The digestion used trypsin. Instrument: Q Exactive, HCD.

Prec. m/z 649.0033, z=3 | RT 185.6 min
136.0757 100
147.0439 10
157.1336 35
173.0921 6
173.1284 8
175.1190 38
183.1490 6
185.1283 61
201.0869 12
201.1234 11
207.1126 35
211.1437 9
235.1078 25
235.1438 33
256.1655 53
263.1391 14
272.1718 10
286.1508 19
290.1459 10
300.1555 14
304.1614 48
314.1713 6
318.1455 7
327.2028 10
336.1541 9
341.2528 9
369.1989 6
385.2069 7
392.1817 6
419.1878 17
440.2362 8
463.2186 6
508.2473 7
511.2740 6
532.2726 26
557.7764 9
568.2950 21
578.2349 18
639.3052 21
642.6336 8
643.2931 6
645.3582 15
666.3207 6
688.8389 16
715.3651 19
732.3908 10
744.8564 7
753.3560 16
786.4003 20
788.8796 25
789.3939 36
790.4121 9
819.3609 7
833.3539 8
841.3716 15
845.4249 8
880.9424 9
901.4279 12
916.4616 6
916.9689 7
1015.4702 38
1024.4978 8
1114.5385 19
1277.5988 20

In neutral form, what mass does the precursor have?
1943.988 Da, calculated as (m/z − 1.00728) × 3.

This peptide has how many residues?
Length: 18 residues.

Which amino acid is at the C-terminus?
R = arginine.

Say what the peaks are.
y1+ 175.1190
y2+ 369.1989
y3+ 440.2362
y4+ 511.2740
y5+ 568.2950
y6+ 715.3651
y7+ 786.4003
y8+ 901.4279
y9+ 1015.4702
y10+ 1114.5385
y10++ 557.7764
y11+ 1277.5988
y11++ 639.3052
y12++ 688.8389
y13++ 753.3560
y14++ 788.8796
y15++ 845.4249
y16++ 880.9424
y17++ 916.4616
b2+ 185.1283
b3+ 256.1655
a2+ 157.1336
int. AE-CO 173.0921
int. AE 201.0869
int. VY-CO 235.1438
int. VY 263.1391
int. AEV 300.1555
int. LAE 314.1713
int. AALA 327.2028
int. ALAE 385.2069
int. EVY 392.1817
int. AEVY 463.2186
immonium Y 136.0757
y17++ iso1 916.9689

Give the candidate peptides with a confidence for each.
1. LAALAEVYVNDAFGAAH[Carbamidomethyl]R	high

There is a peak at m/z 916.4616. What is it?
m/z 916.4616: y17++, the last 17 residues (AALAEVYVNDAFGAAHR), charge 2+.

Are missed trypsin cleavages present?
None.

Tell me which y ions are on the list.
y1, y2, y3, y4, y5, y6, y7, y8, y9, y10, y11, y12, y13, y14, y15, y16 and y17.